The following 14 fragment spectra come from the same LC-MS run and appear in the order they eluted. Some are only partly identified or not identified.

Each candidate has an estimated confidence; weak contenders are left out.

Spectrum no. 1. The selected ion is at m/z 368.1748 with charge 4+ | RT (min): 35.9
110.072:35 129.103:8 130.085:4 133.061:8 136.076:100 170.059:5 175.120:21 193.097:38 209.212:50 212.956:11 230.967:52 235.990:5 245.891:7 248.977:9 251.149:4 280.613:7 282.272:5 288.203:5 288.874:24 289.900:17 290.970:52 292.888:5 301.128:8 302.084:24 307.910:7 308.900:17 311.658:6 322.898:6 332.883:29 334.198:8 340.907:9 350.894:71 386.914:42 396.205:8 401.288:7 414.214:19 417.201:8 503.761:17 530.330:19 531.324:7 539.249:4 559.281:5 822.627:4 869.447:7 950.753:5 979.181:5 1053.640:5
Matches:
  GYDQHDSHELLR (0.99)
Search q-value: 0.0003
Fragment annotation:
ion	m/z
imm H	110.072
imm Y	136.076
y(1)	175.120
a(2)	193.097
y(2)	288.203
y(5)^2+	334.198
y(3)	401.288
y(10)^3+	417.201
y(8)^2+	503.761
y(4)	530.330
y(9)-NH3^2+	559.281
y(7)	869.447

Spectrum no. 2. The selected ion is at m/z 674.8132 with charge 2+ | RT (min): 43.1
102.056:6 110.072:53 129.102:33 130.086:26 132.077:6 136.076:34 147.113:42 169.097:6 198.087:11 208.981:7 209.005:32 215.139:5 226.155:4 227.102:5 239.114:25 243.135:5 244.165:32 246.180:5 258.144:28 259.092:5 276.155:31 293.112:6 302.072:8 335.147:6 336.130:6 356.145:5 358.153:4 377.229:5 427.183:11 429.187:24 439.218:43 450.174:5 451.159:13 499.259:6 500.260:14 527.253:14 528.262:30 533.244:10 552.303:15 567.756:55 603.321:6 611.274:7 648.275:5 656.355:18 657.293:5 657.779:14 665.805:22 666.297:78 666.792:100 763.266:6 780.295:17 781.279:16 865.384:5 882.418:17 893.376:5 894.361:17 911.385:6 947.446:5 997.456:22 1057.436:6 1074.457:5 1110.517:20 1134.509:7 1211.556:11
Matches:
  HTYSVIDC[Carbamidomethyl]EPK (0.99)
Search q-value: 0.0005
Fragment annotation:
ion	m/z
imm E	102.056
imm H	110.072
y(1)-H2O	129.102
y(1)-NH3	130.086
imm Y	136.076
y(1)	147.113
y(2)-H2O	226.155
b(2)	239.114
y(2)	244.165
y(4)	533.244
y(5)	648.275
p-H2O^2+	665.805
p-NH3^2+	666.297
p-NH3^2+ iso1	666.792
y(8)	947.446
y(9)	1110.517
y(10)	1211.556

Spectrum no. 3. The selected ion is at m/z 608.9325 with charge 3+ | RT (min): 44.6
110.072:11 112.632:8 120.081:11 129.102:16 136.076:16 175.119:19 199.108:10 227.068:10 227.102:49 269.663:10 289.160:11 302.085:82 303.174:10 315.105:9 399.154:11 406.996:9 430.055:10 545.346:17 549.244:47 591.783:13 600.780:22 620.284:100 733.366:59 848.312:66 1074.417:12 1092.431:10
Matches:
  EDGTDHPNPEIAEMNR (0.90)
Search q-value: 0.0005
Source protein: Pre-mRNA-splicing factor 38 (PRP38, Q8LB54)
Fragment annotation:
ion	m/z
imm H	110.072
y(1)	175.119
int PE-CO	199.108
b(2)-H2O	227.068
int PE	227.102
y(2)	289.160
y(4)	549.244
y(5)	620.284
y(6)	733.366
b(8)-H2O	848.312
b(10)-H2O	1074.417
b(10)	1092.431

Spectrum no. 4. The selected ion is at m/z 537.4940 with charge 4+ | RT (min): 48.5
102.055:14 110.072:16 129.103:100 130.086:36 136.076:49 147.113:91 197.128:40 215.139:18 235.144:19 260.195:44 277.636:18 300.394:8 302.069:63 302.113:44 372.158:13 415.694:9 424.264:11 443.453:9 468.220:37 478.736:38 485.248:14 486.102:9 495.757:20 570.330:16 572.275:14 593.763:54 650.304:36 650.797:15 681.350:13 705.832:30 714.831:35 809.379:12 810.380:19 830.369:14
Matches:
  KNQNSM[Oxidation]ELDDSHDEEVLK (0.90)
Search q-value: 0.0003
Fragment annotation:
ion	m/z
imm E	102.055
imm H	110.072
y(1)-H2O	129.103
y(1)-NH3	130.086
y(1)	147.113
y(2)	260.195
b(5)-H2O^2+	277.636
b(4)-NH3	468.220
y(8)^2+	478.736
b(4)	485.248
b(5)	572.275
y(10)^2+	593.763
y(11)^2+	650.304
y(12)^2+	714.831

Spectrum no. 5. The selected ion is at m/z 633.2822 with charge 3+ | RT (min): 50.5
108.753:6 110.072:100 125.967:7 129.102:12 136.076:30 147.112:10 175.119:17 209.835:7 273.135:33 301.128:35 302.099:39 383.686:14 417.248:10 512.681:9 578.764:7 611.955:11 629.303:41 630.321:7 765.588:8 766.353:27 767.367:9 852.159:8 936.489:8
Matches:
  HYDVNNEM[Oxidation]LHGSFYR (0.90)
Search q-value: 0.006
Fragment annotation:
ion	m/z
imm H	110.072
imm Y	136.076
y(1)	175.119
a(2)	273.135
b(2)	301.128
y(6)^2+	383.686
y(5)	629.303
y(6)	766.353

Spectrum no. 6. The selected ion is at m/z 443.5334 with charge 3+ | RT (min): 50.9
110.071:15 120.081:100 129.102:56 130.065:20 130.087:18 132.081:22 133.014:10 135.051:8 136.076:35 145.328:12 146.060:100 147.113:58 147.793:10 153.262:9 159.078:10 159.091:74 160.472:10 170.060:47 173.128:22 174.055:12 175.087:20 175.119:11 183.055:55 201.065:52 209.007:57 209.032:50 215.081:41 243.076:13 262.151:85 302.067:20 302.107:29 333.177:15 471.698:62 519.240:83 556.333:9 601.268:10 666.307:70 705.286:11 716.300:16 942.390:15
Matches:
  WSLPEDHSDSR (0.99)
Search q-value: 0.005
Fragment annotation:
ion	m/z
imm H	110.071
imm W	159.091
y(1)	175.119
y(2)	262.151
y(8)^2+	471.698
y(9)-H2O^2+	519.240
y(5)	601.268
y(6)	716.300
y(8)	942.390

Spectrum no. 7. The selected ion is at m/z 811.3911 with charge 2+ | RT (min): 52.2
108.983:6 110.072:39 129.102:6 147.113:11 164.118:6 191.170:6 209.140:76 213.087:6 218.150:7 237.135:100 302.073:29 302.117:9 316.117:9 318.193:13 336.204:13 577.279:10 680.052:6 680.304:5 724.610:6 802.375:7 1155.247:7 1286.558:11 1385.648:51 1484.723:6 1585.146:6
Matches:
  HVVSDSFSSVTEEAK (0.90)
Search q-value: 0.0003
Fragment annotation:
ion	m/z
imm H	110.072
y(1)-H2O	129.102
y(1)	147.113
a(2)	209.140
y(2)	218.150
b(2)	237.135
b(3)-H2O	318.193
b(3)	336.204
y(5)	577.279
y(13)	1385.648
y(14)	1484.723

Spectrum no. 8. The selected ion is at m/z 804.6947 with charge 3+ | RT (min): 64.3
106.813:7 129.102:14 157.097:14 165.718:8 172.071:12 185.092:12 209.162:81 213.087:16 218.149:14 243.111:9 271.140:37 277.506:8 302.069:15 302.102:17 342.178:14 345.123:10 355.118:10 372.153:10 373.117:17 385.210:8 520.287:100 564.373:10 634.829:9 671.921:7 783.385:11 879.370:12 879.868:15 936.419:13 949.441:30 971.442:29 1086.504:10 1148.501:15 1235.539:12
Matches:
  VGNAEALNC[Carbamidomethyl]YYAHGEQDPTFR (0.90)
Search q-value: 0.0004
Fragment annotation:
ion	m/z
a(2)	129.102
b(2)	157.097
int GN	172.071
int DP-CO	185.092
int DP	213.087
int GNA	243.111
b(3)	271.140
b(4)	342.178
int GNAE	372.153
int AEAL	385.210
y(4)	520.287
y(14)^2+	879.370
y(14)^2+ iso1	879.868
y(8)	949.441
y(16)^2+	971.442
y(9)	1086.504
y(20)-NH3^2+	1148.501

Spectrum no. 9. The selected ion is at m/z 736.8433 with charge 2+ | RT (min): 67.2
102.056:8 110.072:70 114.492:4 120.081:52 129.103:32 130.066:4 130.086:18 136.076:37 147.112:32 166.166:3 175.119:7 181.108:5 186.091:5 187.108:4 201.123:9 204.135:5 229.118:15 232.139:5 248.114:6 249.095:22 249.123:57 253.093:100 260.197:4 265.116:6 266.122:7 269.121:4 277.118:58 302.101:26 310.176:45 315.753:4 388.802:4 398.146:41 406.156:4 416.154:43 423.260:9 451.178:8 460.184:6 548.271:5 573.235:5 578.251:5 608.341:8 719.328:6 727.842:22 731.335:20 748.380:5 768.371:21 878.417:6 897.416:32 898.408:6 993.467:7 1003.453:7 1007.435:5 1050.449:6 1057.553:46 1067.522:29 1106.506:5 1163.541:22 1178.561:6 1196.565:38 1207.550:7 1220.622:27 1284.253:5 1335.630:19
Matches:
  QHTVEFPEWDGK (0.99)
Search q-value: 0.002
Fragment annotation:
ion	m/z
imm E	102.056
imm H	110.072
imm F	120.081
y(1)-H2O	129.103
y(1)-NH3	130.086
y(1)	147.112
y(2)-NH3	187.108
y(2)	204.135
b(2)-H2O	248.114
b(2)-NH3	249.095
b(2)	266.122
b(5)-NH3	578.251
p-H2O^2+	727.842
y(6)	731.335
y(7)	878.417
y(8)	1007.435
y(9)	1106.506
y(10)	1207.550
Looks chimeric with: HDYPSYSSLIYK, 2+, precursor 736.86. Ions: b(2) 253.093, y(2) 310.176, b(3) 416.154, y(3) 423.260, b(9) 1050.449, y(9) 1057.553, y(11) 1335.630

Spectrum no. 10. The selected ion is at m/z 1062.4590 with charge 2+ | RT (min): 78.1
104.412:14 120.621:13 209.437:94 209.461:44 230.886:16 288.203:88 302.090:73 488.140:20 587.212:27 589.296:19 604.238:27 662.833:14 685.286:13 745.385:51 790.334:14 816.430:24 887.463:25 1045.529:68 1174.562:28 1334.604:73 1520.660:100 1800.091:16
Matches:
  MGSDNVWC[Carbamidomethyl]EGTAAGVDADLR (0.90)
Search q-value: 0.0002
Fragment annotation:
ion	m/z
y(2)	288.203
b(5)-NH3	488.140
b(6)-NH3	587.212
y(5)	589.296
b(6)	604.238
y(7)	745.385
b(7)	790.334
y(8)	816.430
y(9)	887.463
y(11)	1045.529
y(12)	1174.562
y(13)	1334.604
y(14)	1520.660

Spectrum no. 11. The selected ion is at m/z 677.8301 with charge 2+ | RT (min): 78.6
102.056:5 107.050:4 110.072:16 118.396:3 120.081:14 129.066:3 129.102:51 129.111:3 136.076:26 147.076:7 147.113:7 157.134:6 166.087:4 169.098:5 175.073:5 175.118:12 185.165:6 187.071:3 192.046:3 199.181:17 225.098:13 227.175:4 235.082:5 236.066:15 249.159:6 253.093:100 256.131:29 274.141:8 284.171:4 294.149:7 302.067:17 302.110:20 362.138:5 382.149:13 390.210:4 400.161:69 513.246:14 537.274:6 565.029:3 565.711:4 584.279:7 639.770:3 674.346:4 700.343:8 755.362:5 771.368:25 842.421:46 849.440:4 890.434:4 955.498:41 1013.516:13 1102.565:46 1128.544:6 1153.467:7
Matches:
  DHFLAAYFGGTR (0.99)
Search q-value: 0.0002
Fragment annotation:
ion	m/z
imm H	110.072
imm F	120.081
imm Y	136.076
y(1)	175.118
a(2)	225.098
b(2)-H2O	235.082
b(2)	253.093
b(3)-H2O	382.149
y(4)	390.210
b(3)	400.161
b(4)	513.246
y(5)	537.274
b(5)	584.279
y(6)	700.343
y(7)	771.368
y(8)	842.421
y(9)	955.498
y(10)	1102.565

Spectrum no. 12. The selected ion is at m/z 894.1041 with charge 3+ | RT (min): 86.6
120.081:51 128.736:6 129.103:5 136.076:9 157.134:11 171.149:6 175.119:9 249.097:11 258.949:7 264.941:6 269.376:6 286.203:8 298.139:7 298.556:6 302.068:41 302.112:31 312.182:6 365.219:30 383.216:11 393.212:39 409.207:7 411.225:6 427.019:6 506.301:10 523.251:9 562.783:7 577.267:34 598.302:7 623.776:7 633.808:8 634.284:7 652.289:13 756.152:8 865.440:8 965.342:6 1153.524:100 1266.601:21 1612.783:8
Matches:
  EPAILVDDNTGAAFLPDDSQLDAHR (0.65)
  EPAILVNDNTGAAFLPDDSQLDAHR isolated at M+1 (0.25)
Another sequence also explains some of the peaks.
Fragment annotation, taking the likeliest candidate:
ion	m/z
imm F	120.081
y(1)	175.119
b(3)	298.139
y(2)	312.182
y(3)	383.216
b(4)-H2O	393.212
b(4)	411.225
b(5)-H2O	506.301
y(10)^2+	577.267
y(11)^2+	633.808
y(10)	1153.524
y(11)	1266.601
y(15)	1612.783

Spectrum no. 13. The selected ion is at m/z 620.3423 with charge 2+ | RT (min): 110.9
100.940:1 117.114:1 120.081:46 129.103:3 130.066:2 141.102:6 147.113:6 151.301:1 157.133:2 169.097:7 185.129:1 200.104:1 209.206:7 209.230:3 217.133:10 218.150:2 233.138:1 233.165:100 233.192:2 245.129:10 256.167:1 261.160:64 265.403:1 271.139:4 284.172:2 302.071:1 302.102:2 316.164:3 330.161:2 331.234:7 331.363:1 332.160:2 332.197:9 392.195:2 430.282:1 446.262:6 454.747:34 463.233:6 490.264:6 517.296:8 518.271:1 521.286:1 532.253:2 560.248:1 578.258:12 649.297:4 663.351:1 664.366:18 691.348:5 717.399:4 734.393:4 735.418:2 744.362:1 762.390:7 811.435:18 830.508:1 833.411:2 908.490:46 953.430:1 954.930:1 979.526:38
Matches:
  FIAPFFADLAK (0.99)
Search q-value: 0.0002
Fragment annotation:
ion	m/z
imm F	120.081
y(1)-H2O	129.103
int AP-CO	141.102
y(1)	147.113
int IA-CO	157.133
int AP	169.097
int IA	185.129
int PF-CO	217.133
y(2)	218.150
a(2)	233.165
int PF	245.129
b(2)	261.160
int APF	316.164
y(3)	331.234
b(3)	332.197
int PFF	392.195
y(4)	446.262
y(8)^2+	454.747
int APFF	463.233
y(9)^2+	490.264
y(5)	517.296
int PFFAD	578.258
y(6)	664.366
int PFFADL	691.348
y(7)	811.435
y(8)	908.490
y(9)	979.526

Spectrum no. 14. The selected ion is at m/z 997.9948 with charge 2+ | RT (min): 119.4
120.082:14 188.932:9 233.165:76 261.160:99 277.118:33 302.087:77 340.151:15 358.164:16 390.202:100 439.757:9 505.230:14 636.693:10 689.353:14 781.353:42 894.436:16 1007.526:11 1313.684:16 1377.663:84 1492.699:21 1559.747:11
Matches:
  LFEIDPDGTILGLADM[Oxidation]MK (0.50)
  LFEIDPDGTILGLADMM[Oxidation]K (0.40)
The peaks do not settle the modification site.
Fragment annotation, taking the likeliest candidate:
ion	m/z
imm F	120.082
a(2)	233.165
b(2)	261.160
int FE	277.118
b(3)	390.202
int FEID	505.230
y(13)^2+	689.353
y(7)	781.353
y(8)	894.436
y(9)	1007.526
y(13)-CH4SO	1313.684
y(13)	1377.663
y(14)	1492.699

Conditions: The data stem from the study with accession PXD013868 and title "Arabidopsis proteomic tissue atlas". The analysed material came from Arabidopsis thaliana. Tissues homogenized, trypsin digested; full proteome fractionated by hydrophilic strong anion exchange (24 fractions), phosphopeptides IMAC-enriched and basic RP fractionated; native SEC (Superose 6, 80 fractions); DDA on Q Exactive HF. Sample details: strain: Columbia-0; genotype: wild type. Digestion: trypsin. Instrument: Q Exactive HF (fragmentation by HCD).